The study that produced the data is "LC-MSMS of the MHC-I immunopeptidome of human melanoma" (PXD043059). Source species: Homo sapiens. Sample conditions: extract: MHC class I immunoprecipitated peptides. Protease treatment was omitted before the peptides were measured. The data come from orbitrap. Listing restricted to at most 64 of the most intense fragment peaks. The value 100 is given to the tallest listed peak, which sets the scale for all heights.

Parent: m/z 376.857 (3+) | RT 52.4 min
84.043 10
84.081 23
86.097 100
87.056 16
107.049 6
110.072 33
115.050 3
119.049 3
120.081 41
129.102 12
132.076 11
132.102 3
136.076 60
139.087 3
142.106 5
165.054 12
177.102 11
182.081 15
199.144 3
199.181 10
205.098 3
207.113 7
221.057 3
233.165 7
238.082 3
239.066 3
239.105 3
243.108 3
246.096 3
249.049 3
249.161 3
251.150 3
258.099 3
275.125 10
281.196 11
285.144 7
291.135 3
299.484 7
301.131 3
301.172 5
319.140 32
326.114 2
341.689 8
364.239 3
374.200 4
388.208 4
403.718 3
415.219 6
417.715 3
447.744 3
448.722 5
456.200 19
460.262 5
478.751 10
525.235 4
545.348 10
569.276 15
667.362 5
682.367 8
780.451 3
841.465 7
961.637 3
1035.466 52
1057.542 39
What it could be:
#1 NQGFIIHHY - 0.99
Protein: Unconventional myosin-Ie (MYO1E, Q12965)
Protein positions: 499-507
Observed mass: 1127.549 Da
Residues whose order the peaks leave open: N1-Q2
What each peak is:
- imm L/I, 86.097
- imm Y, 136.076
- imm F, 120.081
- imm H, 110.072
- y(2), 319.140
- y(3), 456.200
- a(1), 87.056
- y(1), 182.081
- y(4), 569.276
- int GF-CO, 177.102
- imm Q-NH3, 84.043
- int HH, 275.125
- y(5), 682.367
- y(5)++, 341.689
- y(4)++, 285.144
- y(6)++, 415.219
- int IHH, 388.208
- y(2)-H2O, 301.131
- int GF, 205.098
- b(2), 243.108
- int IH, 251.150